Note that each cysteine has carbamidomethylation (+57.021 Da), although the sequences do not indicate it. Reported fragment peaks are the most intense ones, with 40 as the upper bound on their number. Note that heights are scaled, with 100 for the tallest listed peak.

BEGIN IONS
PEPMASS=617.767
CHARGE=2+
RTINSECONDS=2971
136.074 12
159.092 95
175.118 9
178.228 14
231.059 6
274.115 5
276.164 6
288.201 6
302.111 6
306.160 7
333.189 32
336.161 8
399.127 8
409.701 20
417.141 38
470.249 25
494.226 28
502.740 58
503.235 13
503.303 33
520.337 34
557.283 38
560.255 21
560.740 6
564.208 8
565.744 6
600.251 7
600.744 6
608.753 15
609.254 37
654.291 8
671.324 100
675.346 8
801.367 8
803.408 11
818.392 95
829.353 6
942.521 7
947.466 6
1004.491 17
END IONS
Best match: DDWFNSHGTR
ID confidence: almost certain
Could also be: -
Modified residues: none
Monoisotopic mass: 1233.5163 Da
Protein match: Neuroendocrine convertase 2 (Pcsk2, P21661)
Position in protein: 201-210
Residues the ladder does not order: none
Ions assigned: 159.092 (imm W), 175.118 (y1), 231.059 (b2), 276.164 (y2), 333.189 (y3), 336.161 (y6++), 399.127 (b3-H2O), 409.701 (y7++), 417.141 (b3), 470.249 (y4), 494.226 (y8-NH3++), 502.740 (y8++), 557.283 (y5), 560.255 (y9++), 564.208 (b4), 608.753 (prec-H2O++), 609.254 (prec-NH3++), 654.291 (y6-NH3), 671.324 (y6), 801.367 (y7-NH3), 818.392 (y7)

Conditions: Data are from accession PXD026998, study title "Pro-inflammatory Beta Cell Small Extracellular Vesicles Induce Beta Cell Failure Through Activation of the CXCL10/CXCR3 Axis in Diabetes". This sample is of Mus musculus origin. Recorded for this sample: strain: MIN6; material: small extracellular vesicles from beta cells. Protein cleavage by trypsin. Instrument and fragmentation method: Orbitrap Fusion Lumos, HCD.